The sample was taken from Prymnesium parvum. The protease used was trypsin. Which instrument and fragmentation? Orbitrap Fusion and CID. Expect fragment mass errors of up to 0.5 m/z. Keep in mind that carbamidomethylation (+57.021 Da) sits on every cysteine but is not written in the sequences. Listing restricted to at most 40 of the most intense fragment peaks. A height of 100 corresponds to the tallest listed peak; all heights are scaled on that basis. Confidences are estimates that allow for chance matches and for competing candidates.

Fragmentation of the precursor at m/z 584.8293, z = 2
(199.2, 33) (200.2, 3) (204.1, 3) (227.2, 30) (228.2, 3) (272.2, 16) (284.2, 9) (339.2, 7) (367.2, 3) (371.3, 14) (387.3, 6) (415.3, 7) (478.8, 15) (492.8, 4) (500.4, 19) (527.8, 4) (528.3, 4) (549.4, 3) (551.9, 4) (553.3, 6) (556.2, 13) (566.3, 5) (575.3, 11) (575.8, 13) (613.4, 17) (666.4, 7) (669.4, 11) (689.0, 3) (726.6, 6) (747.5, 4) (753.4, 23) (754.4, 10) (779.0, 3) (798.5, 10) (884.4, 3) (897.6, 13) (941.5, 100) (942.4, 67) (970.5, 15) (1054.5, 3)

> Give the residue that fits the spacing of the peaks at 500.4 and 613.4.
Here the gap is 113.0, a match for leucine or isoleucine (L/I) with its residue mass of 113.1.

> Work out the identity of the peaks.
272.2 y2 +PR | 371.3 y3 +V | 500.4 y4 +E | 613.4 y5 +I | 726.6 y6 +L | 970.5 y8 +DE | 199.2 b2 +VV | 556.2 b5 +DEL | 669.4 b6 +I | 798.5 b7 +E | 897.6 b8 +V | 415.3 a4 | 528.3 a5 | 575.8 precursor-18^2+

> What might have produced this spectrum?
VVDELIEVPR
P(correct): 99%
Other contenders: -